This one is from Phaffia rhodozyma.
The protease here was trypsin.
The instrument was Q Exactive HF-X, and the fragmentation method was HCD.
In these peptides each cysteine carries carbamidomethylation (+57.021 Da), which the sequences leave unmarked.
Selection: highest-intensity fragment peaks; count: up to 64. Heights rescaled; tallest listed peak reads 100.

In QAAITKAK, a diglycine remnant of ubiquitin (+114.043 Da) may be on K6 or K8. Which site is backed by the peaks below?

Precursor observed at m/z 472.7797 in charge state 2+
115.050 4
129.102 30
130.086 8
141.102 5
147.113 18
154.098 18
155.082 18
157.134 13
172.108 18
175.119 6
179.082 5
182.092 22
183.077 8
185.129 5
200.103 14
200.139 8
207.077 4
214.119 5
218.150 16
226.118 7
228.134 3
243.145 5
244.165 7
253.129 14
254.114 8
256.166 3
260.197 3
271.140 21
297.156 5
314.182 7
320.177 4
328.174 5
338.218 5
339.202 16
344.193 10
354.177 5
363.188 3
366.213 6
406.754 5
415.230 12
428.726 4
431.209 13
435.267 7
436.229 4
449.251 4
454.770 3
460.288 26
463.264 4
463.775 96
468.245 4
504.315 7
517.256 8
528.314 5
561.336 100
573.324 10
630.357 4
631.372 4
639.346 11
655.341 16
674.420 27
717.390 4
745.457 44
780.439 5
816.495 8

The modification sits at K6, so the peptide is QAAITK(gg)AK. ion(s): y1 at 147.113 and y2 at 218.150 | fits: K6 | does not fit: K8.

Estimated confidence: 99%
Peak labels: y1-H2O (129.10), y1-NH3 (130.09), y1 (147.11), AI-CO internal (157.13), a2 (172.11), b2-H2O (182.09), b2-NH3 (183.08), AI internal (185.13), b2 (200.10), y2-H2O (200.14), y2 (218.15), a3 (243.15), b3-H2O (253.13), b3-NH3 (254.11), AAI internal (256.17), b3 (271.14), K(gg)A internal (314.18), TK(gg) internal (344.19), b4-H2O (366.21), TK(gg)A internal (415.23), y3 (460.29), parent-H2O++ (463.78), b5-NH3 (468.25), AITK(gg) internal (528.31), y4 (561.34), y5 (674.42), y6 (745.46), b7-H2O (780.44), y7 (816.50)